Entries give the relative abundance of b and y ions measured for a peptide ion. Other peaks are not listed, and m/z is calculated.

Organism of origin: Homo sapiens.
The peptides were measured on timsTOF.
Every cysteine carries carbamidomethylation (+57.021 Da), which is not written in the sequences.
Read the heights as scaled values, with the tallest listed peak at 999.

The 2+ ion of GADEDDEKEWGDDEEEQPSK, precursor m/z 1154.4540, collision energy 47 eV
331.198 999 y3
459.256 500 y4
846.384 531 y7
961.411 697 y8
989.369 572 b9
1076.438 656 y9
1133.459 302 y10
1319.539 343 y11

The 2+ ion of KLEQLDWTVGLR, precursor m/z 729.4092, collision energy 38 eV
345.224 325 y3
371.229 233 b3
444.293 666 y4
612.372 533 b5
727.398 583 b6
731.420 999 y6
846.447 899 y7
959.531 466 y8
1014.525 624 b8
1087.589 233 y9
1216.632 350 y10
1329.716 774 y11

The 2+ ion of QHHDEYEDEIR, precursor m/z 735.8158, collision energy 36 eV
417.246 919 y3
661.315 670 y5
824.378 999 y6
953.421 624 y7
1068.448 556 y8
1205.507 874 y9

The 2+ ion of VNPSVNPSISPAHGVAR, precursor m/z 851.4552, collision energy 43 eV
398.203 799 b4
794.427 563 y8
795.400 999 b8
995.516 799 b10
1205.639 490 y12

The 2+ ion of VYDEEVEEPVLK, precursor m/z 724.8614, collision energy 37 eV
263.139 456 b2
456.318 272 y4
507.209 240 b4
636.251 999 b5
714.403 663 y6
813.472 839 y7
942.514 543 y8
993.405 376 b8
1071.557 216 y9
1186.584 184 y10

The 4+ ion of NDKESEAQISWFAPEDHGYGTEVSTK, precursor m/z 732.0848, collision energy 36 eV
487.215 82 b4
508.238 852 b9 2+
551.754 760 b10 2+
574.247 724 b5
703.289 568 b6
710.323 962 y13 2+
721.373 651 y7
745.842 788 y14 2+
774.326 532 b7
819.376 871 y15 2+
902.385 641 b8
912.415 522 y16 2+
941.457 568 y9
955.931 752 y17 2+
1015.469 926 b9
1078.516 999 y10
1102.501 477 b10
1288.580 935 b11
1490.676 752 y14

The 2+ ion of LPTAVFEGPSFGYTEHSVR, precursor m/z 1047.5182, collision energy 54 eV
312.192 474 b3
383.229 555 b4
482.297 370 b5
498.278 644 y4
627.321 999 y5
629.366 185 b6
758.408 340 b7
815.430 540 b8
948.453 281 y8
1279.607 296 y11
1336.628 274 y12
1465.671 133 y13

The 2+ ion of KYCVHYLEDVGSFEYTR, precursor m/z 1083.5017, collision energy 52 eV
452.196 749 b3
551.265 736 b4
688.324 527 b5
851.387 513 b6
859.394 999 y7
958.463 250 y8
1315.616 347 y11

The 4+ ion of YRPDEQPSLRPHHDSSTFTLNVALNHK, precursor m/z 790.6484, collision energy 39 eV
320.172 240 b2
398.215 333 y3
454.769 579 y8 2+
511.299 216 y4
578.827 542 y10 2+
582.336 302 y5
621.815 512 b10 2+
681.404 672 y6
738.871 999 b12 2+
795.447 493 y7
908.430 426 b15 2+
908.531 456 y8
1009.579 389 y9
1156.647 660 y10
1257.695 247 y11

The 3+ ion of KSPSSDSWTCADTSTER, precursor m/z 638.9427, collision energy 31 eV
304.162 470 y2
345.159 740 b7 2+
354.662 694 y6 2+
400.219 447 b4
405.209 53 y3
470.195 329 y8 2+
487.251 253 b5
492.241 388 y4
593.289 182 y5
602.278 59 b6
604.256 394 b11 2+
613.759 270 y10 2+
689.310 370 b7
708.316 781 y6
712.293 681 b13 2+
779.353 999 y7
850.347 411 y15 2+
875.389 429 b8
939.384 452 y8
976.437 317 b9
1040.431 611 y9